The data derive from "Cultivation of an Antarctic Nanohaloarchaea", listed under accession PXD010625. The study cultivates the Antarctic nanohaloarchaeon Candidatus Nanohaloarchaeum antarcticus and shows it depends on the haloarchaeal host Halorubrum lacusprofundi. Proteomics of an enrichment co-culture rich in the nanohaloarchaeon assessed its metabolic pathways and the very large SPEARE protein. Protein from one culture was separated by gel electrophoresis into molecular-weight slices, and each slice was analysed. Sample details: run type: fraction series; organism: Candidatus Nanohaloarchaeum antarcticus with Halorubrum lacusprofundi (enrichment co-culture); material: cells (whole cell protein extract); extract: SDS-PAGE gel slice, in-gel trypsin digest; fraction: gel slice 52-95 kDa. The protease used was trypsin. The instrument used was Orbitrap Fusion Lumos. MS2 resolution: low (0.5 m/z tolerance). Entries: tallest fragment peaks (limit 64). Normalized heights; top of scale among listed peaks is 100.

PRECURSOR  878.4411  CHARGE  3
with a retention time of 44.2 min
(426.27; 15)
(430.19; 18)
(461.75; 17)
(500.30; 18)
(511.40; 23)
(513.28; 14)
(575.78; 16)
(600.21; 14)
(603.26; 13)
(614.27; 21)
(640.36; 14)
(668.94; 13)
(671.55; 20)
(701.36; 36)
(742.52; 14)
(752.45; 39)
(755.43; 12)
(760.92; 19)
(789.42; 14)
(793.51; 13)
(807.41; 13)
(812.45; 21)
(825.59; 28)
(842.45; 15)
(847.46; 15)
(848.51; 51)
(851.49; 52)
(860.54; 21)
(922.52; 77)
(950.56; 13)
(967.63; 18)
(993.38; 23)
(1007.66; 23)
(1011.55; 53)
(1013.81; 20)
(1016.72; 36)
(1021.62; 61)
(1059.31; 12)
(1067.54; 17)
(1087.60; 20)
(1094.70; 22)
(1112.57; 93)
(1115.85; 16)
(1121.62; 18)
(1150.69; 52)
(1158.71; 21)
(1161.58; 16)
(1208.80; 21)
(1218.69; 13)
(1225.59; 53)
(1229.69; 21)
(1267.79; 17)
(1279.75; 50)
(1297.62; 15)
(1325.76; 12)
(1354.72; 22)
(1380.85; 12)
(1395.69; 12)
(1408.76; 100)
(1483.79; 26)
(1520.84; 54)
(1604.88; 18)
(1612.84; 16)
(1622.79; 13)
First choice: [Gln->pyro-Glu]-QRELLEVAVEEEITYFSTHASAK [0.99]
Modifications: cyclisation to pyroglutamate on the N-terminus
Theoretical neutral mass: 2632.3021 Da
Share of listed intensity explained: 60%
Backbone bonds with an ion: 14 of 22
Residues whose order the peaks leave open: Q1-E6, H19-S21, A22-K23
Peak labels:
(426.27; 15) b7++
(430.19; 18) unknown
(461.75; 17) b8++
(500.30; 18) unknown
(511.40; 23) b9++
(513.28; 14) y5
(575.78; 16) b10++
(600.21; 14) unknown
(603.26; 13) unknown
(614.27; 21) y6
(640.36; 14) b11++
(668.94; 13) y12-H2O++
(671.55; 20) unknown
(701.36; 36) y7
(742.52; 14) y13++
(752.45; 39) b6
(755.43; 12) unknown
(760.92; 19) unknown
(789.42; 14) unknown
(793.51; 13) unknown
(807.41; 13) unknown
(812.45; 21) unknown
(825.59; 28) unknown
(842.45; 15) unknown
(847.46; 15) y15-H2O++
(848.51; 51) y8
(851.49; 52) b7
(860.54; 21) unknown
(922.52; 77) b8
(950.56; 13) unknown
(967.63; 18) unknown
(993.38; 23) unknown
(1007.66; 23) unknown
(1011.55; 53) y9
(1013.81; 20) unknown
(1016.72; 36) unknown
(1021.62; 61) b9
(1059.31; 12) unknown
(1067.54; 17) unknown
(1087.60; 20) unknown
(1094.70; 22) unknown
(1112.57; 93) y10
(1115.85; 16) unknown
(1121.62; 18) unknown
(1150.69; 52) b10
(1158.71; 21) unknown
(1161.58; 16) unknown
(1208.80; 21) b21++
(1218.69; 13) unknown
(1225.59; 53) y11
(1229.69; 21) unknown
(1267.79; 17) unknown
(1279.75; 50) b11
(1297.62; 15) unknown
(1325.76; 12) unknown
(1354.72; 22) y12
(1380.85; 12) unknown
(1395.69; 12) unknown
(1408.76; 100) b12
(1483.79; 26) y13
(1520.84; 54) unknown
(1604.88; 18) b14-H2O
(1612.84; 16) y14
(1622.79; 13) b14